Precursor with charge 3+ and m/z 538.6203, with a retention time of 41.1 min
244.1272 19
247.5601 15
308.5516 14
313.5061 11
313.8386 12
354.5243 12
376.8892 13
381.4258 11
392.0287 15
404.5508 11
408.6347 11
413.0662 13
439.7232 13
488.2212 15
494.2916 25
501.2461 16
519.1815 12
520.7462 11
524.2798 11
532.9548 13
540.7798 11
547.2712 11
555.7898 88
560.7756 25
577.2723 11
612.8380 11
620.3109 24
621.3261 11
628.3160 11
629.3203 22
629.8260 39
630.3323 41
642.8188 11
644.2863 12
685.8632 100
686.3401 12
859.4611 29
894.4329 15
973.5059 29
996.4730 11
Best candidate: [+57.0215]-SVIFHNHLDYLAK (weak, 50%)
Precursor neutral mass: 1612.839 Da
What each peak is: 494.2916 y4, 859.4611 y7, 973.5059 y8, 555.7898 y9^2+, 629.3203 y10^2+, 685.8632 y11^2+, 244.1272 b2, 560.7756 b9^2+, 547.2712 y9-NH3^2+, 620.3109 y10-H2O^2+

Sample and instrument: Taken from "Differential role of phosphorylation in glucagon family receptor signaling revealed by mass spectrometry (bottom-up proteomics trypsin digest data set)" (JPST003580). Derived from Homo sapiens. Cleaved with trypsin.